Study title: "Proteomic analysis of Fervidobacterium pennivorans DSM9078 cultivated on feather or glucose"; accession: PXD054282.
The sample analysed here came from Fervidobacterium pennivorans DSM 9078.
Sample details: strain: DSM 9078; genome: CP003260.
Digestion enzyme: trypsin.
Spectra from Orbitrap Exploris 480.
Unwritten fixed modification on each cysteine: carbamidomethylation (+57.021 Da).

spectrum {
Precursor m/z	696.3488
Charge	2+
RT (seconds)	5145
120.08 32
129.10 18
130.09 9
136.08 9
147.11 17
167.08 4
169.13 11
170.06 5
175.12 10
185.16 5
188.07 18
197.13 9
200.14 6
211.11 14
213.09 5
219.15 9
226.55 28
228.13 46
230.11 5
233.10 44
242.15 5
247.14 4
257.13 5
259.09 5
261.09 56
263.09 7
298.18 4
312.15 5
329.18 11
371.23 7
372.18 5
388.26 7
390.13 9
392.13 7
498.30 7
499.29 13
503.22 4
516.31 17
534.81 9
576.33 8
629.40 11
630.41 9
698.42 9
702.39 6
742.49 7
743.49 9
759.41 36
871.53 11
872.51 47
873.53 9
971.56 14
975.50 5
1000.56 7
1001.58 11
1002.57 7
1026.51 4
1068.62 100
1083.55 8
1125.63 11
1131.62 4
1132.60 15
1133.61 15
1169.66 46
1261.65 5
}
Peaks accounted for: y1 +K (147.11) | y3 +QL (388.26) | y4 +Q (516.31) | y5 +I (629.40) | y6 +L (742.49) | y7 +E (871.53) | y8 +E (1000.56) | y9 +M (1131.62) | b2 +ME (261.09) | b3 +M (392.13) | y1-H2O (129.10) | y1-NH3 (130.09) | y3-NH3 (371.23) | y4-H2O (498.30) | y4-NH3 (499.29) | a2 (233.10) | int. EEL (372.18) | int. EME (390.13) | int. MEEL (503.22)
Peptide: MEMEELIQQLK
ID confidence: 0.99
Elemental formula: C59H102N14O20S2
Theoretical neutral mass: 1390.6836 Da
Bond coverage: 8 of 10
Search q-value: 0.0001
Source protein: Acetyl-CoA carboxylase, carboxyltransferase component (Subunits alpha and beta) (Ferpe_1626, H9UDU2)
Observed mass: 1390.683 Da
Order not shown by the fragments: M1-E2, Q9-L10